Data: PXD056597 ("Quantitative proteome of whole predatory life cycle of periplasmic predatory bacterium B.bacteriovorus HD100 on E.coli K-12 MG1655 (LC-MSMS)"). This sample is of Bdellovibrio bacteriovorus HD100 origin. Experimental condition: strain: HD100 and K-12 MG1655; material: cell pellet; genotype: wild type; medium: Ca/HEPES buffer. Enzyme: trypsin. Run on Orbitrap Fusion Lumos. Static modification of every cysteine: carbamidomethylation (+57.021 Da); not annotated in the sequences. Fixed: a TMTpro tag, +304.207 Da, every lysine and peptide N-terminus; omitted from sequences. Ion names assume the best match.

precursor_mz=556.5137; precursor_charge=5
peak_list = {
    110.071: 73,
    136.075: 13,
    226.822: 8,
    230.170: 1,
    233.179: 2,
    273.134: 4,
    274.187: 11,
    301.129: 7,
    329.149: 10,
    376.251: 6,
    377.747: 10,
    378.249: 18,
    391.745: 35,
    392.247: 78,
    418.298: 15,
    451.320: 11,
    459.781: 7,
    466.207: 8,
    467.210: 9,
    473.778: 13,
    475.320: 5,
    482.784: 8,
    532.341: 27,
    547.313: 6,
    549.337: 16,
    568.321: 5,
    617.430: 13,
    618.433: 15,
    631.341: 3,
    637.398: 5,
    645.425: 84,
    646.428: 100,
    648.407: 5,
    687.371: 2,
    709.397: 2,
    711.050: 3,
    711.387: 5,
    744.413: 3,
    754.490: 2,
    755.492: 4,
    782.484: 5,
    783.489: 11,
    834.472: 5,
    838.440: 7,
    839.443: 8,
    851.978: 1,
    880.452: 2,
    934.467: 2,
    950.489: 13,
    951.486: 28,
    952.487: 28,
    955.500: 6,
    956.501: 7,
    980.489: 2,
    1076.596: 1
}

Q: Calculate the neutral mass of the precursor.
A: Computed: 2777.532 Da. Method: (m/z − 1.00728) × 5.

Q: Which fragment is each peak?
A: y1 451.32, y2 637.40, y8++ 851.98, y8+++ 568.32, y11+++ 687.37, y12+++ 711.05, b1 418.30, b2 549.34, b3 648.41, b5 834.47, b7 1076.60, immonium H 110.07, y12+++ isotope 711.39

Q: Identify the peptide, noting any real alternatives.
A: LMVADLEHTEEKHWK
Estimated probability: 99%
Runners-up: -

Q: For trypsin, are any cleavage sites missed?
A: The missed-cleavage count is 1, with no cut after K12.

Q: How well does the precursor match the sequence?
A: The calculated m/z comes out at 556.5144, for an error of -1.3 ppm.

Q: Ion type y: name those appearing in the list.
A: y1, y2, y8, y11 and y12.

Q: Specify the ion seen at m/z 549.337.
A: The ion b2 gives the peak at m/z 549.337; it corresponds to the first 2 residues (LM), charge 1+.